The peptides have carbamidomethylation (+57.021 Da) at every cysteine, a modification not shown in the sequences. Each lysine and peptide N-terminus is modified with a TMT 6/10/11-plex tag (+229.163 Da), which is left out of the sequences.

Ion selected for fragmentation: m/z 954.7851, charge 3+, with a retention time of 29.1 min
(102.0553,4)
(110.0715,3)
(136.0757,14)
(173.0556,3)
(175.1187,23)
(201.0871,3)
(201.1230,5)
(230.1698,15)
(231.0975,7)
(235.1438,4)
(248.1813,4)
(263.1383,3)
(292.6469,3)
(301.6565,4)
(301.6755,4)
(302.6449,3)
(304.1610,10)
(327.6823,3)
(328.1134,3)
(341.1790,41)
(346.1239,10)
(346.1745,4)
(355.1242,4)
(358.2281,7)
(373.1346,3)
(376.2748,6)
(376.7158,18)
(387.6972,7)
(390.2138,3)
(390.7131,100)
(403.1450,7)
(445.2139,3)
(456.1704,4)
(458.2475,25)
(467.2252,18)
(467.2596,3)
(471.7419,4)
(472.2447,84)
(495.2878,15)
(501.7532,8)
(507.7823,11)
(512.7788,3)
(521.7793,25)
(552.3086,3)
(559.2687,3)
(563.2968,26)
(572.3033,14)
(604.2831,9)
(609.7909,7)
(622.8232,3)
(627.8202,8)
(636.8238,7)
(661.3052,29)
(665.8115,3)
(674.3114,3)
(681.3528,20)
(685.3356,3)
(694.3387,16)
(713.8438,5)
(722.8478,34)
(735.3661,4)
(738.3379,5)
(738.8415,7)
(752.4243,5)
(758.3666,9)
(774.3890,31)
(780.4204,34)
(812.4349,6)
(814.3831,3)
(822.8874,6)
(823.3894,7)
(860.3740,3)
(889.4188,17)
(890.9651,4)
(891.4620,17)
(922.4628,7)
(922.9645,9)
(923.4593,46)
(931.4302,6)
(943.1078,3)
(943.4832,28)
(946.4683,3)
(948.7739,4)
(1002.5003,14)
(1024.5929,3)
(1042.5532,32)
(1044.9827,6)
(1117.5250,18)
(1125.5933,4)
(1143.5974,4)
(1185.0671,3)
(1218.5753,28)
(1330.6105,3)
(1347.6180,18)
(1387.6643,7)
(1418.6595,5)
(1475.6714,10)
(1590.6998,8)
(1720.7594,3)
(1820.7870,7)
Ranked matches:
#1 QHGEVYVTEDGAETDLDLGHYER, very strong
Mods: only the fixed ones
Monoisotopic mass: 2861.3307 Da
Precursor mass error: +1.0 ppm
Matched intensity: 81%
Cleavages seen: 22 of 22
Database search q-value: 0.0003
Source protein: CTP synthase (pyrG, A0A6P1ZC07)
Neutral mass: 2861.333 Da
Peak identities:
E immonium	102.0553
H immonium	110.0715
Y immonium	136.0757
int DG	173.0556
y1	175.1187
int AE	201.0871
int VT	201.1230
intact tag	230.1698
int TE	231.0975
int VY-CO	235.1438
int VY	263.1383
y4++	302.6449
y2	304.1610
int TED-H2O	328.1134
b4++	341.1790
int TED	346.1239
b1	358.2281
int EDGA	373.1346
y6++	387.6972
b5++	390.7131
int TEDG	403.1450
y7++	445.2139
y3	467.2252
b6++	472.2447
b2	495.2878
y8++	501.7532
b7-H2O++	512.7788
b7++	521.7793
b3	552.3086
y9++	559.2687
b8-H2O++	563.2968
b8++	572.3033
y4	604.2831
y10++	609.7909
b9-H2O++	627.8202
b9++	636.8238
y5	661.3052
y11++	674.3114
b4	681.3528
b10-H2O++	685.3356
b10++	694.3387
b11-H2O++	713.8438
b11++	722.8478
y13++	738.3379
y13++ isotope	738.8415
a5	752.4243
b12++	758.3666
y6	774.3890
b5	780.4204
b13++	822.8874
b13++ isotope	823.3894
y15++	860.3740
y7	889.4188
b6	943.4832
parent-H2O+++	948.7739
y8	1002.5003
b7	1042.5532
b17++	1044.9827
y9	1117.5250
b8-H2O	1125.5933
b8	1143.5974
y10	1218.5753
y11	1347.6180
b10	1387.6643
y12	1418.6595
y13	1475.6714
y14	1590.6998
y16	1820.7870

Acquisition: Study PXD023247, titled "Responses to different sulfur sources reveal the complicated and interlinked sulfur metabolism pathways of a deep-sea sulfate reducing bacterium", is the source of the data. Sample organism: Oceanidesulfovibrio marinus. Digestion of the proteins employed trypsin. Precursors were fragmented using HCD; instrument: Q Exactive Plus.